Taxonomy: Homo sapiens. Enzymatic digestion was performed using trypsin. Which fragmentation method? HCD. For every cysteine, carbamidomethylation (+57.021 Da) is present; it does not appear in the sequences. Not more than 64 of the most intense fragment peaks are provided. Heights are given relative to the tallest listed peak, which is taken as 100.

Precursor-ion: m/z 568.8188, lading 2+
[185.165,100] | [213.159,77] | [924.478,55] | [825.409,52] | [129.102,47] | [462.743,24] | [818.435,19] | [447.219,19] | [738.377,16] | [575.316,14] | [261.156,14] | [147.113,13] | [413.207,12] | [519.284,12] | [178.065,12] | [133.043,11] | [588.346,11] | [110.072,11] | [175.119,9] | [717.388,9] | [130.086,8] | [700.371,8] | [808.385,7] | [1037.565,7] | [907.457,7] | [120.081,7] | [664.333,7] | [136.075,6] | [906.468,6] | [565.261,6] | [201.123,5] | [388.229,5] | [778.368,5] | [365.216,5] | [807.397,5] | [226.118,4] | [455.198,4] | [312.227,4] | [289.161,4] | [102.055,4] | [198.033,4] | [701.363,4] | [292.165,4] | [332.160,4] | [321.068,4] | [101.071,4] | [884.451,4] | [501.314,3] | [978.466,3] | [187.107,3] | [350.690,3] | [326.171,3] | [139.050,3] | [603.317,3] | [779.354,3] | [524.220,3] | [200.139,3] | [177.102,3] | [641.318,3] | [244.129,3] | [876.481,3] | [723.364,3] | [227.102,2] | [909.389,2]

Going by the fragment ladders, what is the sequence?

Given a precursor m/z of 568.8188 and a charge of 2+, the neutral mass equals 1135.623 Da.

y-ion series, C-terminus onward, starting at 19.018 (water plus a proton):
y1 147.113: +128.095 = K
y2 261.156: +114.043 = N
y? 447.219: +186.063 = a gap consistent with W, or A + D, or E + G
y? 575.316: +128.097 = K
y? 738.377: +163.061 = Y
y? 825.409: +87.032 = S
y? 924.478: +99.069 = V
y? 1037.565: +113.087 = L/I
Delta mass, final y ion to intact peptide (MH+): 99.07 = V

We read the b series from the N-terminus, starting from a proton (1.007):
b2 213.159: +212.152 = a gap consistent with L/I + V
b3 312.227: +99.068 = V
b? 876.481: +564.254 = a gap, left open
MH+ less water exceeds the last b ion by 242.14, corresponding to a gap consistent with E + L/I, or K + N

So far the sequence reads VLVSYK<186.063>NK, with masses in place of the unread parts. Leu and Ile weigh the same, so both are written L.

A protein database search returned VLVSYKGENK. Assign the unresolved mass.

Gap 186.063 -> GE (186.064)
The peptide's calculated mass is 1135.624 Da.

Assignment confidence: firm, 99%
Annotated peaks: 147.113 [y1], 261.156 [y2], 447.219 [y4], 575.316 [y5], 738.377 [y6], 825.409 [y7], 413.207 [y7++], 924.478 [y8], 462.743 [y8++], 1037.565 [y9], 519.284 [y9++], 213.159 [b2], 312.227 [b3], 876.481 [b8], 129.102 [y1-H2O], 130.086 [y1-NH3], 244.129 [y2-NH3], 807.397 [y7-H2O], 808.385 [y7-NH3], 906.468 [y8-H2O], 907.457 [y8-NH3], 365.216 [b7-H2O++], 185.165 [a2], 187.107 [int VS], 292.165 [int YK], 102.055 [immonium E], 136.075 [immonium Y]